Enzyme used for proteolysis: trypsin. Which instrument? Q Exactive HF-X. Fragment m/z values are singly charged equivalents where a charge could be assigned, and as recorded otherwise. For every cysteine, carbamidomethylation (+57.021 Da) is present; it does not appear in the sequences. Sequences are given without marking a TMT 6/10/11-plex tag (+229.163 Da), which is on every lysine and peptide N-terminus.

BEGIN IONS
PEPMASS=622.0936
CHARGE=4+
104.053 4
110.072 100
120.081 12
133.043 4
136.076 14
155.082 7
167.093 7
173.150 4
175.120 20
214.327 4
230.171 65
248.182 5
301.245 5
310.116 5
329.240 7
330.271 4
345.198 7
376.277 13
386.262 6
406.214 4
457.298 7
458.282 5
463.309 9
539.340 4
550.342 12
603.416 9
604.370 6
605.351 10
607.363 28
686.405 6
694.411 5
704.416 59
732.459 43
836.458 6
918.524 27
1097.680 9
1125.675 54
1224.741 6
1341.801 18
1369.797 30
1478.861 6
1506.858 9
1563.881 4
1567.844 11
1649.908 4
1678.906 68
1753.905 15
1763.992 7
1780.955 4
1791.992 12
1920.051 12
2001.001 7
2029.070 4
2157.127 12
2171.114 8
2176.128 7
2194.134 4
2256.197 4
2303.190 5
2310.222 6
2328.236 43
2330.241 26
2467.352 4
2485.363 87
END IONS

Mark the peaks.
175.120 -> y1+ +R | 603.416 -> y3+ +AK | 732.459 -> y4+ +E | 918.524 -> y6+ +AD | 1649.908 -> y10+ | 1780.955 -> y11+ +M | 2029.070 -> y13+ +FT | 2157.127 -> y15+ +GA | 329.240 -> b1+ +V | 386.262 -> b2+ +G | 457.298 -> b3+ +A | 604.370 -> b4+ +F | 836.458 -> b6+ +TM | 1567.844 -> b10+ | 1753.905 -> b12+ +AD | 301.245 -> a1+ | 2485.363 -> parent+ | 104.053 -> immonium M | 120.081 -> immonium F | 133.043 -> immonium C(cam) | 230.171 -> tag ion

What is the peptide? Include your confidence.
VGAFTMVCKDADEAKR (confident, 99%)

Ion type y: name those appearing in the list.
y1, y3, y4, y6, y10, y11, y13 and y15.

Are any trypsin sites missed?
The peptide has 2, after K9 and K15.

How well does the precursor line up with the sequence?
From the calculated m/z, 622.0932, an error of +0.6 ppm follows.